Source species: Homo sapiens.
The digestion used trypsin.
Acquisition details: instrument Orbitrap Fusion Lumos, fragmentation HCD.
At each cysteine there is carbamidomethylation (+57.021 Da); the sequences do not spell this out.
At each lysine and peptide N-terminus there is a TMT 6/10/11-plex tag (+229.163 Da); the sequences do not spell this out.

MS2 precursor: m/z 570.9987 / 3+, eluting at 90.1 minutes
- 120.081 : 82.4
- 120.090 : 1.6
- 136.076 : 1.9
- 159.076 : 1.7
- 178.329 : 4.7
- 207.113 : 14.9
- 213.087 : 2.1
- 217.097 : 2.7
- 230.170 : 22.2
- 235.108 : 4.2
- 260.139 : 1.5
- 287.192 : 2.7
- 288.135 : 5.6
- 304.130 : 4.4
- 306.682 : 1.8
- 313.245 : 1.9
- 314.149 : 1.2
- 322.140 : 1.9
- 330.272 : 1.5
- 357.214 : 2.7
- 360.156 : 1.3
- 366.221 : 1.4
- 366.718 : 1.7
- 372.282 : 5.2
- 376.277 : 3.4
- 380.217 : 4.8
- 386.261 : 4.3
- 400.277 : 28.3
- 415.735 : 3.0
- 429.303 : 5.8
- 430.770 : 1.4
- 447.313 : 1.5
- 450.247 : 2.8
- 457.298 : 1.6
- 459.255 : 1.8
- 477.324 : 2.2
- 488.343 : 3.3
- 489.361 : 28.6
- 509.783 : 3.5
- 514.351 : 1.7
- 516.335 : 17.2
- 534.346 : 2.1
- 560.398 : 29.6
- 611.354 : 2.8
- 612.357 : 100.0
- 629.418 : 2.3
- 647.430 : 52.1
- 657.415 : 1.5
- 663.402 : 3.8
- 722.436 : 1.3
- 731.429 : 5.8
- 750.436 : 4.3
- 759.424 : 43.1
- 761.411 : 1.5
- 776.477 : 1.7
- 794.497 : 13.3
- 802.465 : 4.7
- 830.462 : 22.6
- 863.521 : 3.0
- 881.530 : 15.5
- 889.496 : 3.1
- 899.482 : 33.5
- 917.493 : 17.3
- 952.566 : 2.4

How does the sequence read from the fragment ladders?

Given a precursor m/z of 570.9987 and a charge of 3+, the neutral mass equals 1709.974 Da.

y series, reading in from the C-terminus, initial value water plus a proton (19.018):
y2 489.361: +470.343 = a gap (could be K(+229.16) + L/I, in either order)
y3 560.398: +71.037 = A
y4 647.430: +87.032 = S
y5 794.497: +147.067 = F
y6 881.530: +87.033 = S
y7 952.566: +71.036 = A
Remaining mass between the last y ion and MH+: 758.42 = a gap (residues unknown)

Beginning at a proton (1.007), read the b ions from the N-terminus:
b1 287.192: +286.185 = G with the terminal +229.16
b2 400.277: +113.085 = L/I
b4 612.357: +212.080 = a gap (could be D + P, in either order)
b5 759.424: +147.067 = F
b6 830.462: +71.038 = A
b7 917.493: +87.031 = S

Together the steps give GL{212.080}FASFSA{470.343}, with each open stretch written as its mass. L is written for L/I.

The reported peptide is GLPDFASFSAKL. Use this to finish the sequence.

212.080: PD, 212.080 by calculation
470.343: K[TMT6plex]L, 470.342 by calculation
The peptide's calculated mass is 1709.976 Da.

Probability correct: 99%
Ions assigned:
120.081: imm. F
159.076: int. AS
207.113: int. SF-CO
213.087: int. PD
217.097: int. SF-H2O
230.170: intact tag
235.108: int. SF
287.192: b_1
304.130: int. SFS-H2O
322.140: int. SFS
360.156: int. PDF
372.282: a_2
400.277: b_2
429.303: int. AK
489.361: y_2
516.335: int. SAK
560.398: y_3
612.357: b_4
629.418: y_4-H2O
647.430: y_4
663.402: int. FSAK
731.429: a_5
759.424: b_5
794.497: y_5
802.465: a_6
830.462: b_6
863.521: y_6-H2O
881.530: y_6
889.496: a_7
899.482: b_7-H2O
917.493: b_7
952.566: y_7